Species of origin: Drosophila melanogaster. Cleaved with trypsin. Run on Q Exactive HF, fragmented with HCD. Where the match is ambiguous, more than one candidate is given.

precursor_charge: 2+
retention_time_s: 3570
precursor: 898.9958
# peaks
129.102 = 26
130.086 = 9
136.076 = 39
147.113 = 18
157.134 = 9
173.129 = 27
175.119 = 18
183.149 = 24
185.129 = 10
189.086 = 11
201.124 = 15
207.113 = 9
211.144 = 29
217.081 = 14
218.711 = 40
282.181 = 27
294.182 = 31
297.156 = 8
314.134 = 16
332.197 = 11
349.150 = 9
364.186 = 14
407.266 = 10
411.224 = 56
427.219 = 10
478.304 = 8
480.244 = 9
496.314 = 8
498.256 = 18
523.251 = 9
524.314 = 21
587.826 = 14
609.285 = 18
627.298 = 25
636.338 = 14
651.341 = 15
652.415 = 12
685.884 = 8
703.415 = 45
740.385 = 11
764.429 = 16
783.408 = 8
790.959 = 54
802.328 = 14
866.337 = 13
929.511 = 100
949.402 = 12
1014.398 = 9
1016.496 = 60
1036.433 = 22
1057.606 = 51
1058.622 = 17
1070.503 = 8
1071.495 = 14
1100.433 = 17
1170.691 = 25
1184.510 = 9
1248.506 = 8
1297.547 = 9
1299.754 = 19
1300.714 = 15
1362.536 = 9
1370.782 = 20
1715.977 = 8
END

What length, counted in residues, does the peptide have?
Residues: 16.

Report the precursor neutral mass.
1795.977 Da; that is (m/z − 1.00728) times 2.

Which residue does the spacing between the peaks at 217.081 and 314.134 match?
The step is 97.053; proline (P) has residue mass 97.053 and matches it.

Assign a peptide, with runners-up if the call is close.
{"SEPLAEIKPEPQALFK": "firm, 99%"}

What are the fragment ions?
929.51 is y8, 411.22 is EPLA internal, 790.96 is y14^2, 1057.61 is y9, 703.42 is y6, 294.18 is y2, 211.14 is PL internal, 282.18 is PLA internal, 129.10 is y1-H2O, 627.30 is b6, 1170.69 is y10, 183.15 is PL-CO internal, 1370.78 is y12, 147.11 is y1, 498.26 is b5, 609.29 is b6-H2O, 314.13 is b3, 651.34 is b12-H2O^2, 217.08 is b2, 636.34 is PEPQAL internal, 740.39 is b7, 189.09 is a2, 332.20 is ALF internal, 407.27 is y3, 185.13 is LA internal, 427.22 is b4, 480.24 is b5-H2O, 157.13 is LA-CO internal, 130.09 is y1-NH3, 523.25 is PEPQA internal, 297.16 is PQA internal, 478.30 is y4, 685.88 is y12^2

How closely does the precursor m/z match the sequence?
The computed m/z is 898.9933; the error is therefore +2.8 ppm.